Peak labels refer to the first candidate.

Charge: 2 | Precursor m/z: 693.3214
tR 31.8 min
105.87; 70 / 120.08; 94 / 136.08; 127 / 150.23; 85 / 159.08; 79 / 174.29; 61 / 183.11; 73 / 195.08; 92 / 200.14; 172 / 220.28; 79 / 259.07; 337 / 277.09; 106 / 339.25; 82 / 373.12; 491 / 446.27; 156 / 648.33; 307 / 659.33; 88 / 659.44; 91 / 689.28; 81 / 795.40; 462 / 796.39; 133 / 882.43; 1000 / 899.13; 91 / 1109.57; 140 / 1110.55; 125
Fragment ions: 446.27 [y4]; 648.33 [y6]; 795.40 [y7]; 882.43 [y8]; 1109.57 [y10]; 277.09 [b2]; 259.07 [b2-H2O]; 373.12 [b3-H2O]; 159.08 [int(SA)]; 120.08 [immonium F]
Call: EM[+15.9949]NISFSDSAIR (confidence 0.90)
Modified residues: oxidation on M2; Formula: C57H92N16O22S; Theoretical neutral mass: 1384.6293 Da; Bonds covered: 5 of 11; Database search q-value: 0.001; Protein: Sodium:phosphate symporter (CD630_17290, Q186T5); Location: 434-445; Organism: Clostridioides difficile; Precursor neutral mass: 1384.628 Da

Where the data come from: The sample analysed here came from Clostridioides difficile 630. The sample: strain: 630Δerm; genotype: wild type; material: cells; medium: brain heart infusion; treatment: none (control, before nisin); time: 0 min; extract: membrane fraction; method: Q Exactive, top10 DDA. Digest: trypsin. MS/MS fragmentation: HCD.